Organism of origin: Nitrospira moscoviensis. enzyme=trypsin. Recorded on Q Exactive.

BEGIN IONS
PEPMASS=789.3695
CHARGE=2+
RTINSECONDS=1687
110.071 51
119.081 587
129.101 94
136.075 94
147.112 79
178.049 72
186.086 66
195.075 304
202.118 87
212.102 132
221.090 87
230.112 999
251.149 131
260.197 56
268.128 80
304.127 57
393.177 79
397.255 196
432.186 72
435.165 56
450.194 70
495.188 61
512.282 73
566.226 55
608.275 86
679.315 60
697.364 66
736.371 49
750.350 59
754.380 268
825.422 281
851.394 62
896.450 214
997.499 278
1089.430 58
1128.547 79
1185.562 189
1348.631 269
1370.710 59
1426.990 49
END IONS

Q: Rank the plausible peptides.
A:
1. TQYGMTAAGGQDHLK - near certain

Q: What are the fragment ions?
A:
* 147.11 = y1+
* 260.20 = y2+
* 397.26 = y3+
* 512.28 = y4+
* 697.36 = y6+
* 754.38 = y7+
* 825.42 = y8+
* 896.45 = y9+
* 997.50 = y10+
* 1128.55 = y11+
* 1185.56 = y12+
* 1348.63 = y13+
* 230.11 = b2+
* 393.18 = b3+
* 450.19 = b4+
* 129.10 = y1-H2O+
* 736.37 = y7-H2O+
* 212.10 = b2-H2O+
* 432.19 = b4-H2O+
* 202.12 = a2+
* 186.09 = internal GQ
* 221.09 = internal YG
* 251.15 = internal HL
* 110.07 = immonium H
* 136.08 = immonium Y

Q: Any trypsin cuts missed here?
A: No.